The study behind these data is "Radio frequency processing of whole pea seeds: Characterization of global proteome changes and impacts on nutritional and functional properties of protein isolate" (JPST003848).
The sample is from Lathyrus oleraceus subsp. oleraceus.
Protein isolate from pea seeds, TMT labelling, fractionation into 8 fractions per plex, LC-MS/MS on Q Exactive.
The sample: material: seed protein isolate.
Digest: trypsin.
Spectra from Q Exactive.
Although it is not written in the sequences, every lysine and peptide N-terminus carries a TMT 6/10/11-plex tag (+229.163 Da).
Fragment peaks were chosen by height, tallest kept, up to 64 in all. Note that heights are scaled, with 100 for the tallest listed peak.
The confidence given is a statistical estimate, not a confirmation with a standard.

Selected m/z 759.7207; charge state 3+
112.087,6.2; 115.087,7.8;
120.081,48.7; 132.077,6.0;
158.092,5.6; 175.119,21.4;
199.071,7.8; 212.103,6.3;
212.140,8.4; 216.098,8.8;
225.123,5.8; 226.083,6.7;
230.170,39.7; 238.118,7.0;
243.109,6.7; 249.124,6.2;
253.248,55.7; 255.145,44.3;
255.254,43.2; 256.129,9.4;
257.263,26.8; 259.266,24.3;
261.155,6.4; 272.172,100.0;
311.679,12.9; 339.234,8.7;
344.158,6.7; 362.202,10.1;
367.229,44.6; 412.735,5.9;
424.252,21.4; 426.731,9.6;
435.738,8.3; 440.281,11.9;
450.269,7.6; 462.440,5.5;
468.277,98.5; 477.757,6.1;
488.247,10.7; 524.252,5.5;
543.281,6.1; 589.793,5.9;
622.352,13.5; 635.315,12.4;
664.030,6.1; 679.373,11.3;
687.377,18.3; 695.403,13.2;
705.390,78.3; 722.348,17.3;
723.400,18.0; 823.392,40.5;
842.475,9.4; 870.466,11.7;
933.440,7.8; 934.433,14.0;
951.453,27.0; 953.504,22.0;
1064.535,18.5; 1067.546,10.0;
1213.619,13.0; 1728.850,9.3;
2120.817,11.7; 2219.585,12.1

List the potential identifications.
#1 HTPGTFTNQLQTSFSEPR (confident, 99%)

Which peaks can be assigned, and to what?
175.119 is y1, 272.172 is y2, 488.247 is y4, 635.315 is y5, 722.348 is y6, 823.392 is y7, 951.453 is y8, 1064.535 is y9, 367.229 is b1, 468.277 is b2, 622.352 is b4, 311.679 is b4²⁺, 723.400 is b5, 362.202 is b5²⁺, 870.466 is b6, 435.738 is b6²⁺, 543.281 is b8²⁺, 1213.619 is b9, 158.092 is y1-NH3, 255.145 is y2-NH3, 933.440 is y8-H2O, 934.433 is y8-NH3, 450.269 is b2-H2O, 705.390 is b5-H2O, 426.731 is b6-H2O²⁺, 953.504 is b7-H2O, 1067.546 is b8-H2O, 339.234 is a1, 440.281 is a2, 695.403 is a5, 842.475 is a6, 216.098 is internal TN, 238.118 is internal TPG-H2O, 243.109 is internal NQ, 249.124 is internal TF, 256.129 is internal TPG, 344.158 is internal TNQ, 112.087 is imm R-NH3, 120.081 is imm F, 230.170 is whole tag

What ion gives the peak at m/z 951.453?
Ion: y8. m/z: 951.453. Corresponds to the last 8 residues (QTSFSEPR), charge 1+.